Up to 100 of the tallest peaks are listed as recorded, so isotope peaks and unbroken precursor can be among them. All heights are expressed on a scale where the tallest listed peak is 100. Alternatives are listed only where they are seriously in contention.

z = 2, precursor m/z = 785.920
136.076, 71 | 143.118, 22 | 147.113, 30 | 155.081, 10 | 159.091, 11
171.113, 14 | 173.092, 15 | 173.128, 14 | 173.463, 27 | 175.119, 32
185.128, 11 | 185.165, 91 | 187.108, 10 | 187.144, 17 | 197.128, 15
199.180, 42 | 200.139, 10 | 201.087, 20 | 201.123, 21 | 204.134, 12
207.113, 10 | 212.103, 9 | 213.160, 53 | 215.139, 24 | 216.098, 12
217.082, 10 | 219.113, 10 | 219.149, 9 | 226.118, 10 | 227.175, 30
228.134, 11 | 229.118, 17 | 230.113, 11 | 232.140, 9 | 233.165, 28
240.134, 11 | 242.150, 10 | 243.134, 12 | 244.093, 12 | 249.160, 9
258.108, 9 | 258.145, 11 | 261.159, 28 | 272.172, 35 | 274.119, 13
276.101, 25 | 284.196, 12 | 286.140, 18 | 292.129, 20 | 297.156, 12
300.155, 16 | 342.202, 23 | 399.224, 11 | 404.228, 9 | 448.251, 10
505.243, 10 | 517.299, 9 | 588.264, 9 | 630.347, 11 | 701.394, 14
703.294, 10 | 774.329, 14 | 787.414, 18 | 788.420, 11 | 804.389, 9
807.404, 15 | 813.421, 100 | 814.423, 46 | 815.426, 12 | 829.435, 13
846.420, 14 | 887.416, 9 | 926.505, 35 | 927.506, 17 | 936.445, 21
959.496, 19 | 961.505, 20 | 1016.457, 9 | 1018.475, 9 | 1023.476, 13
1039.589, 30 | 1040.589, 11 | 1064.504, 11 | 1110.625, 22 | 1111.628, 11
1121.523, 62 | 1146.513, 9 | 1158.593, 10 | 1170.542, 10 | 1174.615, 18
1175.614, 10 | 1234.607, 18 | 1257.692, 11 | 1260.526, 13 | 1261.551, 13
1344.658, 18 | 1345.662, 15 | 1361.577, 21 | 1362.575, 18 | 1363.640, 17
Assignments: 147.11 y1 +K, 517.30 y4 +ELQ, 846.42 y7 +DDV, 959.50 y8 +L, 1158.59 y10 +AQ, 1344.66 y12 +AD, 227.18 b2 +IL, 258.15 y2-17, 199.18 a2, 1345.66 y12 iso1
Sequence: ILADAQLDDVELQK (90%)
Mods: none; Formula: C68H115N17O25; Monoisotopic mass: 1569.8250 Da; Matched intensity: 11%; Bond coverage: 6 of 13; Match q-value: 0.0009; Measured neutral mass: 1569.825 Da; Order not shown by the fragments: A3-D4, A5-Q6, D8-V10, E11-Q13
Probable co-eluting peptide: VSQFALLPQGQVER, 2+, precursor 786.43. Ions: 175.12 y1, 187.11 b2, 813.42 y7, 926.51 y8, 1039.59 y9, 1110.63 y10, 1257.69 y11

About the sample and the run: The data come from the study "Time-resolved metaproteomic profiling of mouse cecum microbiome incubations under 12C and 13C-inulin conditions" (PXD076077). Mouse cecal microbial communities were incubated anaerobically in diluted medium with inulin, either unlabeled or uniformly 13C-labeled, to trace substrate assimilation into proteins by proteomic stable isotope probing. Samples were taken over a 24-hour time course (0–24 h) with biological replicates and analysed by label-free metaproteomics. Proteolytic enzyme: trypsin. Instrument = Orbitrap Fusion; fragmentation = HCD.